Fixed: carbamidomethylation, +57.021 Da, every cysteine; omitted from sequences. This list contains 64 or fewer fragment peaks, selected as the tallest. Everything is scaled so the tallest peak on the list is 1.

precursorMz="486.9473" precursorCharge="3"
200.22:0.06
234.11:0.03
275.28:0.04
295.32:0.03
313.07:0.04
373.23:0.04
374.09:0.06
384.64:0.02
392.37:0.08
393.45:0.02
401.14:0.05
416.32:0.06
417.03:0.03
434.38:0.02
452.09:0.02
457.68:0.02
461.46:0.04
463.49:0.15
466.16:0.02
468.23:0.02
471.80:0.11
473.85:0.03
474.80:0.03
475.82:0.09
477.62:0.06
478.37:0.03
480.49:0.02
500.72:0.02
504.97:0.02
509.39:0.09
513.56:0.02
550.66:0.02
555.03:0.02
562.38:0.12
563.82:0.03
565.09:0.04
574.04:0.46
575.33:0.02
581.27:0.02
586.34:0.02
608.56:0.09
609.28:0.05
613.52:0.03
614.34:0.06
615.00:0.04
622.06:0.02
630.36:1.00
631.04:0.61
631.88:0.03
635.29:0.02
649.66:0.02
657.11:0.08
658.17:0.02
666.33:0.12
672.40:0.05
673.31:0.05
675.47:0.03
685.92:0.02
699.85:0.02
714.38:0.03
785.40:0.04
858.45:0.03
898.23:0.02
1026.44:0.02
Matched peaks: 234.11 -> y2 +SK | 562.38 -> y5 +QTV | 675.47 -> y6 +L | 473.85 -> y8 2+ +DR | 509.39 -> y9 2+ +A | 574.04 -> y10 2+ +E | 630.36 -> y11 2+ +I | 463.49 -> y12 3+ +K | 200.22 -> b2 +AK | 563.82 -> b10 2+ | 613.52 -> b11 2+ +V | 657.11 -> b12 2+ +S | 295.32 -> b3-H2O
Proposed sequence: AKIEADRLQTVSK - confident
Intensity explained: 46%
Backbone bonds with an ion: 10 of 12
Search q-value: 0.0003
Neutral mass: 1457.820 Da
Residues the ladder does not order: D6-R7, Q9-T10

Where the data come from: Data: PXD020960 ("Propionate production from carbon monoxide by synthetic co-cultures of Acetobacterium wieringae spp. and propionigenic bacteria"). The study's record names Acetobacterium wieringae and Anaerotignum neopropionicum DSM 3847. Conditions of this sample: strain: Acetobacterium wieringae strain JM + Anaerotignum neopropionicum DSM 3847; material: cell pellet; treatment: carbon monoxide with 20 mM acetate; medium: basal medium with 1 mM formate, 0.1 g/L yeast extract, 20 mM acetate, CO/N2/CO2 (50:30:20) headspace; time: day 4; extract: SDS lysate, in-gel trypsin digest; fraction: gel slice 1. Enzyme: trypsin. Fragmentation: CID; instrument: LTQ Orbitrap. The fragment scans are low resolution (about ±0.5 m/z).